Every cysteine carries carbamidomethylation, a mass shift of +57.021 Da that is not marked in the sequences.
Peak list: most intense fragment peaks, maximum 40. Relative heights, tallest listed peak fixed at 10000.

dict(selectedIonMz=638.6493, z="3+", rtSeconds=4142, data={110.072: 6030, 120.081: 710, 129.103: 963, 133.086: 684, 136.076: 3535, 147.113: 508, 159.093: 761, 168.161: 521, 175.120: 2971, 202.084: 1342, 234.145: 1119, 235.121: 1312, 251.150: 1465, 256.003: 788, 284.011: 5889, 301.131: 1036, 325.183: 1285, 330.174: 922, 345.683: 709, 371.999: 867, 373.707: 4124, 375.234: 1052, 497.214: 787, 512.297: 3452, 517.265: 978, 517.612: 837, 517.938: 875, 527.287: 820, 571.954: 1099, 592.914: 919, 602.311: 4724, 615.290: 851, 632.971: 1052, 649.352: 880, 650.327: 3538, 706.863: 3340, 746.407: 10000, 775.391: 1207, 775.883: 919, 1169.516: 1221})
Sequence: SNYHLMDLGHPHHSIR (99%)
Modifications: none | Theoretical neutral mass: 1912.9115 Da | Precursor error: +7.6 ppm | Explained intensity: 66% | Observed mass: 1912.926 Da
Ion assignments:
* 110.072 = immonium H
* 136.076 = immonium Y
* 175.120 = y1
* 202.084 = b2
* 235.121 = internal HP
* 251.150 = internal HL
* 301.131 = internal YH
* 325.183 = y5^2
* 373.707 = y6^2
* 375.234 = y3
* 512.297 = y4
* 517.265 = y13^3
* 527.287 = y9^2
* 615.290 = b5
* 632.971 = parent-NH3^3
* 649.352 = y5
* 650.327 = y11^2
* 706.863 = y12^2
* 746.407 = y6
* 775.391 = y13^2

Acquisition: The sample comes from Homo sapiens. The fragmentation method was HCD.